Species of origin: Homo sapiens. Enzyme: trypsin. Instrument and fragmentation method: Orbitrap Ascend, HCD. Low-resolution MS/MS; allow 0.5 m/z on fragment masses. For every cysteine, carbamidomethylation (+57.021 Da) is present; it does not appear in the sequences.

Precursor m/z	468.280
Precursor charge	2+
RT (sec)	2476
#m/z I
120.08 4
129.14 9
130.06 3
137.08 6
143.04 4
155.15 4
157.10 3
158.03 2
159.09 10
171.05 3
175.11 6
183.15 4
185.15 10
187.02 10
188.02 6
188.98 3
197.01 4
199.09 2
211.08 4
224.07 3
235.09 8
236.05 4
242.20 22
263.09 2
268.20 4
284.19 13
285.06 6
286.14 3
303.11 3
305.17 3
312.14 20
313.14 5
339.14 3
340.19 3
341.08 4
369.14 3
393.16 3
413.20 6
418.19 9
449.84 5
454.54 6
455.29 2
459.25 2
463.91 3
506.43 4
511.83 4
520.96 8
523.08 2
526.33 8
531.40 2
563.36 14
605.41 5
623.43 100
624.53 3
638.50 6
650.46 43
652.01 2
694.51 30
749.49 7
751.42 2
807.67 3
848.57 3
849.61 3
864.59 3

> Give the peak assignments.
mz,ion
185.15,y1
284.19,y2
413.20,y3
526.33,y4
623.43,y5
312.14,y5++
694.51,y6
864.59,y8
129.14,b2
242.20,b3
751.42,b8
605.41,y5-H2O
224.07,b3-H2O
624.53,y5 13C

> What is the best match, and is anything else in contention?
AGLAPLEVR(+10) - 0.99

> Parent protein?
Filamin-B (FLNB, O75369), residues 1450 to 1458.

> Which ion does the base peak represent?
At m/z 623.43 the ion is y5, which denotes the last 5 residues (PLEVR), charge 1+.

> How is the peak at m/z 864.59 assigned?
It is y8 at m/z 864.59: the last 8 residues (GLAPLEVR), charge 1+.

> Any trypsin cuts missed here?
None were missed.